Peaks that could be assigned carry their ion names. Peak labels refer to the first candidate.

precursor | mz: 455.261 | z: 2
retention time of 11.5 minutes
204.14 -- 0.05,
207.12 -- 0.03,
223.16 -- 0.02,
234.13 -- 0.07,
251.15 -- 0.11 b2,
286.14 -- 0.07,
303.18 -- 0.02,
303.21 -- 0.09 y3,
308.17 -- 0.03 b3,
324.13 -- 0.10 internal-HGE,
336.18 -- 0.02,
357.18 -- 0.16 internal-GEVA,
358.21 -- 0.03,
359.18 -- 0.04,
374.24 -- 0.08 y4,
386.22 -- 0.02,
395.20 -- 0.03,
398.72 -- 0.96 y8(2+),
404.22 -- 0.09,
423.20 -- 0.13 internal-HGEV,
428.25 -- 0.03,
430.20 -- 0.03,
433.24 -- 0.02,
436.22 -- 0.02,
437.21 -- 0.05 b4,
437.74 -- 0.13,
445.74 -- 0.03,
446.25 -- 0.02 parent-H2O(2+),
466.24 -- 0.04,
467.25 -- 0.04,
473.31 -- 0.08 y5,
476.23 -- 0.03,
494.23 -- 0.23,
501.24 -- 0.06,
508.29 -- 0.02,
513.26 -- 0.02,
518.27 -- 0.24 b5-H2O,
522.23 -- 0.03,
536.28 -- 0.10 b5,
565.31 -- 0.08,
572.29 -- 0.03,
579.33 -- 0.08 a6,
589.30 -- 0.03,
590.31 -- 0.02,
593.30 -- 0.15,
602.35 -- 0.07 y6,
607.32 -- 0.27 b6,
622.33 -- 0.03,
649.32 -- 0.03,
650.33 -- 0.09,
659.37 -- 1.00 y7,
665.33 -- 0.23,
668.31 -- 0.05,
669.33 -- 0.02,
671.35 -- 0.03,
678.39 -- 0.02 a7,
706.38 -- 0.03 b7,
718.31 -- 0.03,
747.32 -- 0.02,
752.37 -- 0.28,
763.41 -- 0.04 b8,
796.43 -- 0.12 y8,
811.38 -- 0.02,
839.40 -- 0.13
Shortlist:
#1 IHGEVAVGK	99%
Modifications: none
Molecular formula: C40H68N12O12
Monoisotopic mass: 908.5080 Da
Backbone bonds with an ion: 8 of 8
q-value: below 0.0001
Order taken from the database: none

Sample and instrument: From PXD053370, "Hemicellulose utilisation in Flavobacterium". The sample was obtained from Flavobacterium sp. F52. Sample details: material: whole cells; medium: minimal A medium with glucose. Protease used: trypsin. Instrument of acquisition: Orbitrap Fusion.